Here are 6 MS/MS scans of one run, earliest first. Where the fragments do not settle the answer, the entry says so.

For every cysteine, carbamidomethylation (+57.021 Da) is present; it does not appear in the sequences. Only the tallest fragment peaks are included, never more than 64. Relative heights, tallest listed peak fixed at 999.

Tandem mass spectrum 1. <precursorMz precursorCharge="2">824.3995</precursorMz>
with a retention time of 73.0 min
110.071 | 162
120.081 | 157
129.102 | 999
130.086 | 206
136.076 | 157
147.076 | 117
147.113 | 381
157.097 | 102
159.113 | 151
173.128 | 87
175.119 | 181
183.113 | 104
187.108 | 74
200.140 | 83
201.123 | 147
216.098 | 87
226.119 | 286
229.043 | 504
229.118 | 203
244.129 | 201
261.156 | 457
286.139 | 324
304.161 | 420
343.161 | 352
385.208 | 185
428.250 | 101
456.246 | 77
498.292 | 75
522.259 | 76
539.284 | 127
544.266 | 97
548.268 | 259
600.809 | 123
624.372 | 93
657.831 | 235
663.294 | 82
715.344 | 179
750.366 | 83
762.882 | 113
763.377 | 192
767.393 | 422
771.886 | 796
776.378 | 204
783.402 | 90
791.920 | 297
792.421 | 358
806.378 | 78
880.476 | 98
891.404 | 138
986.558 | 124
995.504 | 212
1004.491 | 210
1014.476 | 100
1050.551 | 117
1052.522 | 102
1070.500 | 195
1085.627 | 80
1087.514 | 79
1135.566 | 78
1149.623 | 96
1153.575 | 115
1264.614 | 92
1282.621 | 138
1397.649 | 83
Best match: not identified

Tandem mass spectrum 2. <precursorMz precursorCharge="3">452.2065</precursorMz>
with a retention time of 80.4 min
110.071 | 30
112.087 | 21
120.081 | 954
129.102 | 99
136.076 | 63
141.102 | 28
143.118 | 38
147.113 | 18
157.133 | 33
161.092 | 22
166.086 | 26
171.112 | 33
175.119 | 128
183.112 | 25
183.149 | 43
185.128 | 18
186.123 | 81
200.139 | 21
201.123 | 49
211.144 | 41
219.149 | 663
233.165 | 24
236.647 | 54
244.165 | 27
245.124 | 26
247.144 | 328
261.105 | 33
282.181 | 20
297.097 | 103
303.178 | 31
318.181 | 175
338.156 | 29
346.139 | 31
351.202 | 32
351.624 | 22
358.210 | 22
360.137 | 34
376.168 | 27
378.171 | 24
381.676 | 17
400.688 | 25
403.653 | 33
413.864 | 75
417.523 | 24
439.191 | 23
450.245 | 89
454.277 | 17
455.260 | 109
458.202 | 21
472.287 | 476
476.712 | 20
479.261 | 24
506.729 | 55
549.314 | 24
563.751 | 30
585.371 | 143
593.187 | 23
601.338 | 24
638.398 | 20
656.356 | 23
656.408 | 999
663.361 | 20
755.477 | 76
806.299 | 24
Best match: DLNPDVNVFQR and a calcium ion in place of two protons (+37.947 Da), position not fixed by the fragments
ID confidence: 75%
Runners-up: none
Interpreted peaks:
110.071 | 30 <unassigned>
112.087 | 21 <imm. R-NH3>
120.081 | 954 <imm. F>
129.102 | 99 <unassigned>
136.076 | 63 <unassigned>
141.102 | 28 <unassigned>
143.118 | 38 <unassigned>
147.113 | 18 <unassigned>
157.133 | 33 <unassigned>
161.092 | 22 <unassigned>
166.086 | 26 <unassigned>
171.112 | 33 <unassigned>
175.119 | 128 <y1>
183.112 | 25 <unassigned>
183.149 | 43 <unassigned>
185.128 | 18 <unassigned>
186.123 | 81 <unassigned>
200.139 | 21 <unassigned>
201.123 | 49 <a2>
211.144 | 41 <unassigned>
219.149 | 663 <unassigned>
233.165 | 24 <unassigned>
236.647 | 54 <unassigned>
244.165 | 27 <unassigned>
245.124 | 26 <unassigned>
247.144 | 328 <unassigned>
261.105 | 33 <unassigned>
282.181 | 20 <unassigned>
297.097 | 103 <unassigned>
303.178 | 31 <y2>
318.181 | 175 <unassigned>
338.156 | 29 <y8+++>
346.139 | 31 <unassigned>
351.202 | 32 <unassigned>
351.624 | 22 <unassigned>
358.210 | 22 <unassigned>
360.137 | 34 <unassigned>
376.168 | 27 <y9+++>
378.171 | 24 <unassigned>
381.676 | 17 <unassigned>
400.688 | 25 <unassigned>
403.653 | 33 <unassigned>
413.864 | 75 <y10+++>
417.523 | 24 <unassigned>
439.191 | 23 <unassigned>
450.245 | 89 <y3>
454.277 | 17 <unassigned>
455.260 | 109 <unassigned>
458.202 | 21 <y7++>
472.287 | 476 <unassigned>
476.712 | 20 <unassigned>
479.261 | 24 <unassigned>
506.729 | 55 <y8++>
549.314 | 24 <y4>
563.751 | 30 <y9++>
585.371 | 143 <unassigned>
593.187 | 23 <b5>
601.338 | 24 <unassigned>
638.398 | 20 <unassigned>
656.356 | 23 <unassigned>
656.408 | 999 <unassigned>
663.361 | 20 <y5>
755.477 | 76 <unassigned>
806.299 | 24 <b7>

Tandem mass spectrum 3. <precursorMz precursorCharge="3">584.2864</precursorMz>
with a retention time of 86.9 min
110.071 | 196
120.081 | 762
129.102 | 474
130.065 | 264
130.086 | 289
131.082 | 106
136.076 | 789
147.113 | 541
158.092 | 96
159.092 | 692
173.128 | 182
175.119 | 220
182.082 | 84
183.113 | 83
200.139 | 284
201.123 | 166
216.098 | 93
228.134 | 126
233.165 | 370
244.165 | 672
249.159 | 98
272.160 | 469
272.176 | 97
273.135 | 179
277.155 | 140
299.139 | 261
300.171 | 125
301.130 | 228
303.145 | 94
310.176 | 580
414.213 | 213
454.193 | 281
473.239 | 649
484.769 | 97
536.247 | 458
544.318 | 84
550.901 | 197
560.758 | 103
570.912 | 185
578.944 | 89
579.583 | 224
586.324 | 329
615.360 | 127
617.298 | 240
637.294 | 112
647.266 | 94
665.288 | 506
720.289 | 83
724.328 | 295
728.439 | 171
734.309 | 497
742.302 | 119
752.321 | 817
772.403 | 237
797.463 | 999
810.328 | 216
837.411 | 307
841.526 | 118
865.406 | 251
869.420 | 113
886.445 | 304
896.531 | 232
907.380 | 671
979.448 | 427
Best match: YRTDESLNWIYYK
ID confidence: 99%
Runners-up: none
Formula: C82H115N19O24 | Intensity explained: 57%
Interpreted peaks:
110.071 | 196 <unassigned>
120.081 | 762 <unassigned>
129.102 | 474 <y1-H2O>
130.065 | 264 <unassigned>
130.086 | 289 <y1-NH3>
131.082 | 106 <unassigned>
136.076 | 789 <imm. Y>
147.113 | 541 <y1>
158.092 | 96 <unassigned>
159.092 | 692 <imm. W>
173.128 | 182 <internal SL-CO>
175.119 | 220 <unassigned>
182.082 | 84 <unassigned>
183.113 | 83 <internal SL-H2O>
200.139 | 284 <internal LN-CO>
201.123 | 166 <internal SL>
216.098 | 93 <unassigned>
228.134 | 126 <internal LN>
233.165 | 370 <unassigned>
244.165 | 672 <unassigned>
249.159 | 98 <internal IY-CO>
272.160 | 469 <unassigned>
272.176 | 97 <internal WI-CO>
273.135 | 179 <internal NW-CO>
277.155 | 140 <internal IY>
299.139 | 261 <unassigned>
300.171 | 125 <internal WI>
301.130 | 228 <internal NW>
303.145 | 94 <b2-NH3>
310.176 | 580 <y2>
414.213 | 213 <internal LNW>
454.193 | 281 <unassigned>
473.239 | 649 <y3>
484.769 | 97 <unassigned>
536.247 | 458 <b4>
544.318 | 84 <unassigned>
550.901 | 197 <unassigned>
560.758 | 103 <unassigned>
570.912 | 185 <unassigned>
578.944 | 89 <unassigned>
579.583 | 224 <unassigned>
586.324 | 329 <y4>
615.360 | 127 <unassigned>
617.298 | 240 <unassigned>
637.294 | 112 <a5>
647.266 | 94 <unassigned>
665.288 | 506 <b5>
720.289 | 83 <unassigned>
724.328 | 295 <a6>
728.439 | 171 <unassigned>
734.309 | 497 <b6-H2O>
742.302 | 119 <unassigned>
752.321 | 817 <b6>
772.403 | 237 <y5>
797.463 | 999 <unassigned>
810.328 | 216 <unassigned>
837.411 | 307 <a7>
841.526 | 118 <unassigned>
865.406 | 251 <b7>
869.420 | 113 <y6-NH3>
886.445 | 304 <y6>
896.531 | 232 <unassigned>
907.380 | 671 <unassigned>
979.448 | 427 <b8>

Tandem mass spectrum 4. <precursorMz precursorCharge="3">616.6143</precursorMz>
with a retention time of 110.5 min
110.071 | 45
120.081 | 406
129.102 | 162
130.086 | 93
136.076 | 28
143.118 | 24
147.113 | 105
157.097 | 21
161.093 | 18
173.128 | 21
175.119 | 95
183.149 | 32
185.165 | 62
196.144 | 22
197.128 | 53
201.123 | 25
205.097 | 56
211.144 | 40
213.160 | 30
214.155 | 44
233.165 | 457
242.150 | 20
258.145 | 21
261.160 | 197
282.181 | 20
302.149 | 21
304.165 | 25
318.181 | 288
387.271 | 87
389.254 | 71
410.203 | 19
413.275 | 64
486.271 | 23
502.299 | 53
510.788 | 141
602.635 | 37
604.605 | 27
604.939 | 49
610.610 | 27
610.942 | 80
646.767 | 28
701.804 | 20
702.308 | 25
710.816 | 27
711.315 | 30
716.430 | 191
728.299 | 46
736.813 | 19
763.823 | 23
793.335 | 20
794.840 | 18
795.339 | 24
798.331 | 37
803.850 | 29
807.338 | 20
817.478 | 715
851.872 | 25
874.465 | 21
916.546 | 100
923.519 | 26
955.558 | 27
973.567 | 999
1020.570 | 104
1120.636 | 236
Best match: no reliable match

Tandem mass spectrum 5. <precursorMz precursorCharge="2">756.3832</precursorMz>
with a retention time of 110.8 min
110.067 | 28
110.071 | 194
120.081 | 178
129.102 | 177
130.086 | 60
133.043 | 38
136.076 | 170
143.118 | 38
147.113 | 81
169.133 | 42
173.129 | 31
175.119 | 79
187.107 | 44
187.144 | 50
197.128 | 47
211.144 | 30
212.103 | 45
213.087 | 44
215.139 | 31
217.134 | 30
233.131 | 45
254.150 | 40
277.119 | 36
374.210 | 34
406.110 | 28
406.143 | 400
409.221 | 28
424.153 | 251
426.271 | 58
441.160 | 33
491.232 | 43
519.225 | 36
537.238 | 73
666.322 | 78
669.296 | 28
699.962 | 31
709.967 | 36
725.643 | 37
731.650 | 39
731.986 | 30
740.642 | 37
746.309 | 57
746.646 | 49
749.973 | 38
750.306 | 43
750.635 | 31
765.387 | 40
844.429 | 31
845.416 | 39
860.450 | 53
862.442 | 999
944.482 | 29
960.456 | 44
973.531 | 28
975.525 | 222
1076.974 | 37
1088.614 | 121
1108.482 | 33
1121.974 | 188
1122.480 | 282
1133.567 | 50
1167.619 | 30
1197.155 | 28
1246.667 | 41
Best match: EFM(+15.99)ILPVGAESFR
ID confidence: 99%
Runners-up: none
Formula: C69H106N16O20S | Intensity explained: 52%
Interpreted peaks:
110.067 | 28 <unassigned>
110.071 | 194 <unassigned>
120.081 | 178 <imm. F>
129.102 | 177 <unassigned>
130.086 | 60 <unassigned>
133.043 | 38 <unassigned>
136.076 | 170 <unassigned>
143.118 | 38 <unassigned>
147.113 | 81 <unassigned>
169.133 | 42 <internal PV-CO>
173.129 | 31 <unassigned>
175.119 | 79 <y1>
187.107 | 44 <unassigned>
187.144 | 50 <unassigned>
197.128 | 47 <internal PV>
211.144 | 30 <internal LP>
212.103 | 45 <unassigned>
213.087 | 44 <unassigned>
215.139 | 31 <unassigned>
217.134 | 30 <unassigned>
233.131 | 45 <unassigned>
254.150 | 40 <internal PVG>
277.119 | 36 <b2>
374.210 | 34 <internal M(+15.99)IL>
406.110 | 28 <unassigned>
406.143 | 400 <b3-H2O>
409.221 | 28 <y3>
424.153 | 251 <b3>
426.271 | 58 <unassigned>
441.160 | 33 <unassigned>
491.232 | 43 <unassigned>
519.225 | 36 <b4-H2O>
537.238 | 73 <b4>
666.322 | 78 <y6>
669.296 | 28 <unassigned>
699.962 | 31 <unassigned>
709.967 | 36 <unassigned>
725.643 | 37 <unassigned>
731.650 | 39 <unassigned>
731.986 | 30 <unassigned>
740.642 | 37 <unassigned>
746.309 | 57 <unassigned>
746.646 | 49 <unassigned>
749.973 | 38 <unassigned>
750.306 | 43 <unassigned>
750.635 | 31 <unassigned>
765.387 | 40 <y7>
844.429 | 31 <y8-H2O>
845.416 | 39 <y8-NH3>
860.450 | 53 <unassigned>
862.442 | 999 <y8>
944.482 | 29 <unassigned>
960.456 | 44 <unassigned>
973.531 | 28 <unassigned>
975.525 | 222 <y9>
1076.974 | 37 <unassigned>
1088.614 | 121 <y10>
1108.482 | 33 <unassigned>
1121.974 | 188 <unassigned>
1122.480 | 282 <unassigned>
1133.567 | 50 <unassigned>
1167.619 | 30 <unassigned>
1197.155 | 28 <unassigned>
1246.667 | 41 <unassigned>

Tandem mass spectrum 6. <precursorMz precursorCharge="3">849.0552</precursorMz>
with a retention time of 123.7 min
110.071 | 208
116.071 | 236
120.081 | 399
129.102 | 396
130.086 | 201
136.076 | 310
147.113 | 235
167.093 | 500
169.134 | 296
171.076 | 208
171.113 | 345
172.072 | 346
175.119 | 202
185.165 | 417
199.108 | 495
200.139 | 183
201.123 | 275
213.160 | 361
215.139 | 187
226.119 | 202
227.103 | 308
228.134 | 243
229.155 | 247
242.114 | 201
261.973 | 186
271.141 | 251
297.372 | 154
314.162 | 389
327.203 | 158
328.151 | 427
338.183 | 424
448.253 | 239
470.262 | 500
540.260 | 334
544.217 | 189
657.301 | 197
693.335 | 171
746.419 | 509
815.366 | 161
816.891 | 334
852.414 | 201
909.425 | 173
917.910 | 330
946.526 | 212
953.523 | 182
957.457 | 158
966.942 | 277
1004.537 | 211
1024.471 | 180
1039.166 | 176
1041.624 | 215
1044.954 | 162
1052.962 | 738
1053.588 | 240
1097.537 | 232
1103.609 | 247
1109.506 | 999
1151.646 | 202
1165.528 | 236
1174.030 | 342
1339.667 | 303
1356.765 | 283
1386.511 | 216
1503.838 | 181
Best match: TPELGDDDFLGGAECSLGQIVSSR, carrying a sodium ion in place of a proton (+21.982 Da) at an undetermined site
ID confidence: 40%
Runners-up: none
Interpreted peaks:
110.071 | 208 <unassigned>
116.071 | 236 <unassigned>
120.081 | 399 <imm. F>
129.102 | 396 <unassigned>
130.086 | 201 <unassigned>
136.076 | 310 <unassigned>
147.113 | 235 <unassigned>
167.093 | 500 <unassigned>
169.134 | 296 <unassigned>
171.076 | 208 <unassigned>
171.113 | 345 <a2>
172.072 | 346 <unassigned>
175.119 | 202 <y1>
185.165 | 417 <unassigned>
199.108 | 495 <b2>
200.139 | 183 <unassigned>
201.123 | 275 <unassigned>
213.160 | 361 <unassigned>
215.139 | 187 <unassigned>
226.119 | 202 <unassigned>
227.103 | 308 <unassigned>
228.134 | 243 <internal LGG>
229.155 | 247 <unassigned>
242.114 | 201 <unassigned>
261.973 | 186 <unassigned>
271.141 | 251 <unassigned>
297.372 | 154 <unassigned>
314.162 | 389 <unassigned>
327.203 | 158 <unassigned>
328.151 | 427 <b3>
338.183 | 424 <unassigned>
448.253 | 239 <y4>
470.262 | 500 <unassigned>
540.260 | 334 <unassigned>
544.217 | 189 <unassigned>
657.301 | 197 <unassigned>
693.335 | 171 <y13++>
746.419 | 509 <y7>
815.366 | 161 <unassigned>
816.891 | 334 <unassigned>
852.414 | 201 <unassigned>
909.425 | 173 <y17++>
917.910 | 330 <unassigned>
946.526 | 212 <y9>
953.523 | 182 <unassigned>
957.457 | 158 <unassigned>
966.942 | 277 <y18++>
1004.537 | 211 <unassigned>
1024.471 | 180 <unassigned>
1039.166 | 176 <unassigned>
1041.624 | 215 <unassigned>
1044.954 | 162 <unassigned>
1052.962 | 738 <y20++>
1053.588 | 240 <unassigned>
1097.537 | 232 <unassigned>
1103.609 | 247 <unassigned>
1109.506 | 999 <y21++>
1151.646 | 202 <unassigned>
1165.528 | 236 <y22-NH3++>
1174.030 | 342 <y22++>
1339.667 | 303 <unassigned>
1356.765 | 283 <unassigned>
1386.511 | 216 <unassigned>
1503.838 | 181 <unassigned>

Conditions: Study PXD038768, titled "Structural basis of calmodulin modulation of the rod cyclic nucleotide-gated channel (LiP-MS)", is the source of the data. Material from Bos taurus was analysed. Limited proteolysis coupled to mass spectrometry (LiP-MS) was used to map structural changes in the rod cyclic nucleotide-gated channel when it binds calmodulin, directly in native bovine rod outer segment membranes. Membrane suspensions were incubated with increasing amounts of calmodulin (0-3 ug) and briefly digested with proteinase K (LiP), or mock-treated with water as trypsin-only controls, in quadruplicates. Sample conditions: material: rod outer segment membranes. Digested with trypsin. Spectra were acquired by HCD fragmentation; the instrument was Orbitrap Exploris 480.